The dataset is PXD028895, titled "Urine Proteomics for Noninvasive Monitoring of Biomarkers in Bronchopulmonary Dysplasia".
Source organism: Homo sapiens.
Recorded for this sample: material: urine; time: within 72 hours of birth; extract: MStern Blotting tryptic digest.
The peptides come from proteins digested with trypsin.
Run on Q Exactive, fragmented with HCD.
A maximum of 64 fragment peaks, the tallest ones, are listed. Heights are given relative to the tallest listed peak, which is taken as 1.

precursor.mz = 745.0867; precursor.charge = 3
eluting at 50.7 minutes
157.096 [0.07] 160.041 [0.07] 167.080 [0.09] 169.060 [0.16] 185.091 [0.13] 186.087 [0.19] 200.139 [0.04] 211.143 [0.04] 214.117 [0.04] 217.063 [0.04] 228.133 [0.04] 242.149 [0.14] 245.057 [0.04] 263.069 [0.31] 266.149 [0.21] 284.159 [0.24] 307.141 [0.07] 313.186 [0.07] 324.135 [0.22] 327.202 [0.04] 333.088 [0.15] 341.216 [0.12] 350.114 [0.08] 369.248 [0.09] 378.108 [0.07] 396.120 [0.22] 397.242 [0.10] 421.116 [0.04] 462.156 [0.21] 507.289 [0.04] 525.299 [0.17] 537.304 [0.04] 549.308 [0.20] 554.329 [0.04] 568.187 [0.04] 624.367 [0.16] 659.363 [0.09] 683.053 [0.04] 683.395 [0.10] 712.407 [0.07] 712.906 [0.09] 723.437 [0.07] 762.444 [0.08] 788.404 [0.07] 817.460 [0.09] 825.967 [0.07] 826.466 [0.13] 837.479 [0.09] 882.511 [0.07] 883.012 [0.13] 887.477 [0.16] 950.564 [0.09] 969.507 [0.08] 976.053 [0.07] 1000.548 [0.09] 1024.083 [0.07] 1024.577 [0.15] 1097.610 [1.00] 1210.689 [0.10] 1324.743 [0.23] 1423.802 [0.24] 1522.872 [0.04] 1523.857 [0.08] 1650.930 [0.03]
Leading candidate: GQPSVLQVVNLPIVERPVC(+57.02)K via the M+1 peak (confidence 50%) / GQPSVLQ(+0.98)VVNLPIVERPVC(+57.02)K (confidence 15%) / something unlisted (confidence 35%)
The 1 Da shift has two readings: isotope or deamidation.
Explained peaks for the first candidate: 169.060: b(2)-NH3, 186.087: b(2), 266.149: int PSV-H2O, 284.159: int PSV, 307.141: y(2), 313.186: int VVN, 327.202: int QVV, 341.216: int VLQ, 397.242: int PSVL, 525.299: int PSVLQ, 549.308: y(9) 2+, 624.367: int PSVLQV, 659.363: y(5), 712.407: y(12) 2+, 712.906: y(12) 2+ 13C, 788.404: y(6), 817.460: y(14)-NH3 2+, 825.967: y(14) 2+, 826.466: y(14) 2+ 13C, 882.511: y(15) 2+, 883.012: y(15) 2+ 13C, 887.477: y(7), 1000.548: y(8), 1024.083: y(18) 2+, 1024.577: y(18) 2+ 13C, 1097.610: y(9), 1210.689: y(10), 1324.743: y(11), 1423.802: y(12), 1522.872: y(13), 1650.930: y(14)